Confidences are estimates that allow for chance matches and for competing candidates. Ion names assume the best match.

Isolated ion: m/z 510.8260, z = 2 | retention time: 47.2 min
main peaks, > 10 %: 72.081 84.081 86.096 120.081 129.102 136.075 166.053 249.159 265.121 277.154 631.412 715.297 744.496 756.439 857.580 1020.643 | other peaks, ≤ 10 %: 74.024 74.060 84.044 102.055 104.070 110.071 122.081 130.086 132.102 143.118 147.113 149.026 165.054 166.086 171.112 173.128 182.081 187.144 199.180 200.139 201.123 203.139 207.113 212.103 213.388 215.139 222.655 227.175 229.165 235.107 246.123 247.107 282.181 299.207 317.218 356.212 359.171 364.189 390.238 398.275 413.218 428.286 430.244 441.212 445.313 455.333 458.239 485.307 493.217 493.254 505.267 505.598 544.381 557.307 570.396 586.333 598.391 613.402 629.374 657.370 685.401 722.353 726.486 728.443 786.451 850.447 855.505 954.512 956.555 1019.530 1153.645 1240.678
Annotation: imm V 72.081 | imm K-NH3 84.081 | imm L/I 86.096 | y1-H2O 129.102 | y1-NH3 130.086 | imm Y 136.075 | int(GI-CO) 143.118 | y1 147.113 | int(GI) 171.112 | int(IS-CO) 173.128 | int(II-CO) 199.180 | int(IS) 201.123 | int(II) 227.175 | a2 249.159 | b2 277.154 | y3-H2O 299.207 | y3 317.218 | b3 390.238 | int(VKGI) 398.275 | y4-NH3 428.286 | y4 445.313 | y5 544.381 | y6-H2O 613.402 | y6 631.412 | y7-H2O 726.486 | y7 744.496 | y8 857.580 | prec 1020.643
Proposed peptide: YIISVKGIK, 0.99
Modifications: none; Molecular formula: C49H85N11O12; Calculated mass: 1019.6379 Da; Precursor mass error: -0.5 ppm; Intensity explained: 64%; Backbone bonds with an ion: 7 of 8; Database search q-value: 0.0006; Protein match: Large ribosomal subunit protein uL14 (RPL23, P62829); Position in protein: 38-46; Precursor neutral mass: 1019.637 Da; Residues whose order the peaks leave open: G7-I8

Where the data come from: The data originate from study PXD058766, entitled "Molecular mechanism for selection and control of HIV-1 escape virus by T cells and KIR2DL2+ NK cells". The study covers Homo sapiens and Human immunodeficiency virus 1. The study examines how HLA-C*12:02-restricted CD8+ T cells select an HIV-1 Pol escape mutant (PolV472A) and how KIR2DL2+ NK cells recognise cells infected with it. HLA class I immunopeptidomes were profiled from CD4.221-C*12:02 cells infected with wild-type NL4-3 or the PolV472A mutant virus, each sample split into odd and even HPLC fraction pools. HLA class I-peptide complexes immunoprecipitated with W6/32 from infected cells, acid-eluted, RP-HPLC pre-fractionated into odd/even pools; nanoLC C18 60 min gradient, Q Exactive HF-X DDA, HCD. Experimental condition: strain: CD4.221-C*12:02; material: B lymphoblastoid cells; treatment: HIV-1 NL4-3 infection; genotype: virus wild type; time: 3 days post infection; extract: HLA class I peptides (W6/32 immunoprecipitation); fraction: odd fraction pool. No protease step here; the peptides were measured undigested.